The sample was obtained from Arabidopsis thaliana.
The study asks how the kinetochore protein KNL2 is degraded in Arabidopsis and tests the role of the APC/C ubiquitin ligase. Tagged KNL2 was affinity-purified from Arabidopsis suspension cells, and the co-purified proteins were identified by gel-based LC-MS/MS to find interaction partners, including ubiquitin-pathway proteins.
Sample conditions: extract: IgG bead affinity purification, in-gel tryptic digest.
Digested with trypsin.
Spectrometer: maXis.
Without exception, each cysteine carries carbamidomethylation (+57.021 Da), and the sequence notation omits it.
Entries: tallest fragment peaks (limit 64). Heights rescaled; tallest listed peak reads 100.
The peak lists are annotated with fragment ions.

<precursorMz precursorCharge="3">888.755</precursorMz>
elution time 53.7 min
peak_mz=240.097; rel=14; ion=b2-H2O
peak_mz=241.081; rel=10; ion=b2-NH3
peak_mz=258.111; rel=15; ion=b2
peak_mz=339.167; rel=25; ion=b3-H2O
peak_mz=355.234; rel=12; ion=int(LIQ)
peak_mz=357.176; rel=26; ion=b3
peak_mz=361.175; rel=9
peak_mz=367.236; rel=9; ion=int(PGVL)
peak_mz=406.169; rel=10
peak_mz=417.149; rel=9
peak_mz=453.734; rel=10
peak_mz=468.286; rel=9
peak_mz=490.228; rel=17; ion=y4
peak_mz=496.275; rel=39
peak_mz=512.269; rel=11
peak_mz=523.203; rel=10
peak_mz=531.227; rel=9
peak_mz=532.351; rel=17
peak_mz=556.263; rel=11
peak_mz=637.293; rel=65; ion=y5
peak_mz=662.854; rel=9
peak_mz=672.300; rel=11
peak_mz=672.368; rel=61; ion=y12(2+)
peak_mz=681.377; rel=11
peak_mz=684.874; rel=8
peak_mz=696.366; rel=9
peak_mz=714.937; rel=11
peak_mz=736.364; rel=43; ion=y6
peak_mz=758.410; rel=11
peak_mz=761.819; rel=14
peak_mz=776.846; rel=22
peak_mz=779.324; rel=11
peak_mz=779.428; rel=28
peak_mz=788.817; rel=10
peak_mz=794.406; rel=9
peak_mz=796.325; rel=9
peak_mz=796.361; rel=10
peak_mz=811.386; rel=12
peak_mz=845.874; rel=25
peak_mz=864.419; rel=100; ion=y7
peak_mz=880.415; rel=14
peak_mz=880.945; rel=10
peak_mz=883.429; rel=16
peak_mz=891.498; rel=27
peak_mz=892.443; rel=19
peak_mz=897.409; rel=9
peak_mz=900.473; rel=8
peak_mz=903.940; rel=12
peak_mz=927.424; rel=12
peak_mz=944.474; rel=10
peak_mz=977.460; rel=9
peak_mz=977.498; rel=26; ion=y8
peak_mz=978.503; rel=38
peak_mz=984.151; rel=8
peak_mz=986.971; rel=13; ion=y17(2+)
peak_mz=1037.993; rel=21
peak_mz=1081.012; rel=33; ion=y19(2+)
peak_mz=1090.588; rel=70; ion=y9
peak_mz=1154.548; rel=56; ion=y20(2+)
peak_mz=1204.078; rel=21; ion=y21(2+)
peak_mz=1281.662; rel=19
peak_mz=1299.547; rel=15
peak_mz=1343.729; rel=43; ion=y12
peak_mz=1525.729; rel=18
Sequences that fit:
#1 EQVFSTYSDNQPGVLIQVFEGER, carrying a sodium ion in place of a proton (+21.982 Da) at an undetermined site (0.90)
Source protein: Heat shock 70 kDa protein 2 (HSP70-2, P22954)
Protein's organism: Arabidopsis thaliana